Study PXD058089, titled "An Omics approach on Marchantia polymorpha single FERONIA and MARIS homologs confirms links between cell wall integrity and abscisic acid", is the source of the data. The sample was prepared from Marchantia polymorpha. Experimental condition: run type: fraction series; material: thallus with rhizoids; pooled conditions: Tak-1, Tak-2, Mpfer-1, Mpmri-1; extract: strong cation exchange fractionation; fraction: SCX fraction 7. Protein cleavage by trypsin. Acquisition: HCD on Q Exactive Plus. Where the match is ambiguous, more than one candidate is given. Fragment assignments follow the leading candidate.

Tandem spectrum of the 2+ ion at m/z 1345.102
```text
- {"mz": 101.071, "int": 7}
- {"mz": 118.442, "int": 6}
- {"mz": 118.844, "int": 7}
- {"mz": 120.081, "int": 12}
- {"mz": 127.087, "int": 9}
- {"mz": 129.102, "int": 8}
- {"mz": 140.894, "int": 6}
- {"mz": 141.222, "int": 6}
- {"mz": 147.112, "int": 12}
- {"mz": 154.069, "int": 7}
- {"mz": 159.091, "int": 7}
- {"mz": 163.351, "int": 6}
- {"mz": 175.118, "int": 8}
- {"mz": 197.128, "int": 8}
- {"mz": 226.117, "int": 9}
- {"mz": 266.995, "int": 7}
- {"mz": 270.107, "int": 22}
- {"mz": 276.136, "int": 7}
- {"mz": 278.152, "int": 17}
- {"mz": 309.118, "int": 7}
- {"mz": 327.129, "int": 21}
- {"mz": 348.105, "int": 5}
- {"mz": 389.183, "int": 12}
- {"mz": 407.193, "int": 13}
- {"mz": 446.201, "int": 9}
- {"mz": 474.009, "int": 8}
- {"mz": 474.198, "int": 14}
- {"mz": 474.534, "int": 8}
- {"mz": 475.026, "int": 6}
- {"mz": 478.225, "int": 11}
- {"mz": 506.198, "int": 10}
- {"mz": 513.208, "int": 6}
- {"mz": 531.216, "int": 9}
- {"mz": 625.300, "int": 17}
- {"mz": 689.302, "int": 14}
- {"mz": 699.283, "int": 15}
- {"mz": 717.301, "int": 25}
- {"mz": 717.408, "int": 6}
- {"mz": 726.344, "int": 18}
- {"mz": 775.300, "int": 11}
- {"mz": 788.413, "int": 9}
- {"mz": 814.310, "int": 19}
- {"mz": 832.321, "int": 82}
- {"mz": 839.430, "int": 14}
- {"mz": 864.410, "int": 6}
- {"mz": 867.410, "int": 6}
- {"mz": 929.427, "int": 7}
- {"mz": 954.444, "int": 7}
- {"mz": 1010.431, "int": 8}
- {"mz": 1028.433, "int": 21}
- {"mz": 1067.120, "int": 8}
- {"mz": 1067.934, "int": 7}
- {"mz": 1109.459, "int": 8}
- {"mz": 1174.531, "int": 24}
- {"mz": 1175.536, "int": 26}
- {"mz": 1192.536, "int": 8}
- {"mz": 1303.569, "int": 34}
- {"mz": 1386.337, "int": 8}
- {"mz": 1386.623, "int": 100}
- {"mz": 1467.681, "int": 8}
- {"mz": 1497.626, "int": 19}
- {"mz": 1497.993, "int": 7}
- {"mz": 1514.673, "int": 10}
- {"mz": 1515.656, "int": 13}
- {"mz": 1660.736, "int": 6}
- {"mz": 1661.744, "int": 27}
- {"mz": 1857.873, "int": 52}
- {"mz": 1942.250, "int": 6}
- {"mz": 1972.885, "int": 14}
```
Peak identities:
- imm(Q), 101.07
- imm(F), 120.08
- a2, 127.09
- y1-H2O, 129.10
- y1, 147.11
- imm(W), 159.09
- internal PV, 197.13
- internal QP, 226.12
- internal PGD, 270.11
- y2, 278.15
- b4-H2O, 309.12
- b4, 327.13
- y3-H2O, 389.18
- y3, 407.19
- a5, 446.20
- b5, 474.20
- y4, 478.23
- internal DFGW, 506.20
- b6-H2O, 513.21
- b6, 531.22
- y5, 625.30
- a7, 689.30
- b7-H2O, 699.28
- b7, 717.30
- y6, 726.34
- b8-H2O, 814.31
- b8, 832.32
- y7, 839.43
- y16^2, 929.43
- y8, 954.44
- b10-H2O, 1010.43
- b10, 1028.43
- y10, 1174.53
- y10 13C, 1175.54
- b12, 1303.57
- y12, 1386.62
- b14-H2O, 1497.63
- y13, 1514.67
- b14, 1515.66
- y14, 1661.74
- y16, 1857.87
- y17, 1972.89
ID: GPGDFGWDPVFQPDGYDLTFAEMK
How sure: 0.99
Elemental formula: C125H169N27O38S
Species: Marchantia polymorpha
Neutral mass: 2688.189 Da
Order not fixed by the main ion series: G1-D4, P9-V10, P13-D14, G15-Y16